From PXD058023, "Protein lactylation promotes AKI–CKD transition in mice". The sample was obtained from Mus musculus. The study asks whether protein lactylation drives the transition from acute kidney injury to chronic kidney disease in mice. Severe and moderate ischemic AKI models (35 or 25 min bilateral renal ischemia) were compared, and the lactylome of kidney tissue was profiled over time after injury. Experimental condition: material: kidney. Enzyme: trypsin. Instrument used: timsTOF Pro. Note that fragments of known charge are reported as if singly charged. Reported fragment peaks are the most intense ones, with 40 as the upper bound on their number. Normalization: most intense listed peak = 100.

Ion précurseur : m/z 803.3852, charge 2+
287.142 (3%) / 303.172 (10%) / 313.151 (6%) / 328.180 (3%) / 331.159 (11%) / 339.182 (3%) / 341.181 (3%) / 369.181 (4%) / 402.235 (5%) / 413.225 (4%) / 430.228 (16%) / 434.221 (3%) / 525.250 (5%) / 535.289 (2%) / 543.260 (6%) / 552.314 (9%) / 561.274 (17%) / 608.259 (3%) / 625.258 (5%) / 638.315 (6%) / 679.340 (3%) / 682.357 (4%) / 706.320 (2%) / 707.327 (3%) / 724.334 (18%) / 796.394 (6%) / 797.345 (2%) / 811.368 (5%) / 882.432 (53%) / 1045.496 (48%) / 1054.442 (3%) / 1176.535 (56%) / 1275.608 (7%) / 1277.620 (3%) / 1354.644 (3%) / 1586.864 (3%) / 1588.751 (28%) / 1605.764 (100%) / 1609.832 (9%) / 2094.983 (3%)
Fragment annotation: 1605.764: precursor, 1176.535: y8, 882.432: y6, 1045.496: y7, 724.334: b7, 561.274: b6, 430.228: b5, 331.159: b4, 552.314: y3, 1275.608: y9, 543.260: b6-H2O, 313.151: b4-H2O, 638.315: y9++, 402.235: a5, 811.368: b8, 1054.442: b10, 707.327: b12-H2O++, 679.340: y10-NH3++, 535.289: y3-NH3, 706.320: b7-H2O
Peptide call: GSSVVMYSNEK(+86.04)YR - 0.90
PTMs: hydroxyisobutyrylation on K11
Bond coverage: 6 of 12
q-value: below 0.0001
Taxon: Mus musculus
Precursor neutral mass: 1604.756 Da